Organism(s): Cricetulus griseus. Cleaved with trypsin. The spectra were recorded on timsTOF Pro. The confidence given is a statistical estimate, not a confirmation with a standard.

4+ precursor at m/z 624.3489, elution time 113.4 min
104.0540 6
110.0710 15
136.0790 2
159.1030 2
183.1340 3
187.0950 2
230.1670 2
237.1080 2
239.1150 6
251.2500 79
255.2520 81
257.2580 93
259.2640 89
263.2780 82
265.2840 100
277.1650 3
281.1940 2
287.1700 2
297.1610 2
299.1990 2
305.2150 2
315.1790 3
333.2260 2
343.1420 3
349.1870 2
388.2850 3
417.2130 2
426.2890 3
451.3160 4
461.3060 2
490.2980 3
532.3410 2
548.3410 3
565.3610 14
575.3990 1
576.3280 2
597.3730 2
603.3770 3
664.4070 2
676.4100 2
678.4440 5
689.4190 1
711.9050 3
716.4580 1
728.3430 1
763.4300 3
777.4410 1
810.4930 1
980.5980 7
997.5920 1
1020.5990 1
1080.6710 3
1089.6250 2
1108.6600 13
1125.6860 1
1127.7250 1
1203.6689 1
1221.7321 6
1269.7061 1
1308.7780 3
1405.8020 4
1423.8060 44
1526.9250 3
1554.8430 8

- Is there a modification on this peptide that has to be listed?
  Yes, it bears a TMTpro tag on the N-terminus, a TMTpro tag on K2 and a TMTpro tag on K13.

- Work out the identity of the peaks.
  104.0540: imm. M; 305.2150: tag ion; 426.2890: b2^2+; 451.3160: y1; 548.3410: y2-17; 565.3610: y2; 678.4440: y3; 980.5980: b3; 1080.6710: a4; 1108.6600: b4; 1221.7321: b5; 1308.7780: b6; 1405.8020: b7-18; 1423.8060: b7; 1554.8430: b8

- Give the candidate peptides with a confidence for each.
  (tmtpro)-NK(tmtpro)EQLSDMMMINK(tmtpro) - very strong

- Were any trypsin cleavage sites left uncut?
  After K2; 1 in total.

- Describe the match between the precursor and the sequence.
  theoretical_mz=624.3467; error=+3.6 ppm.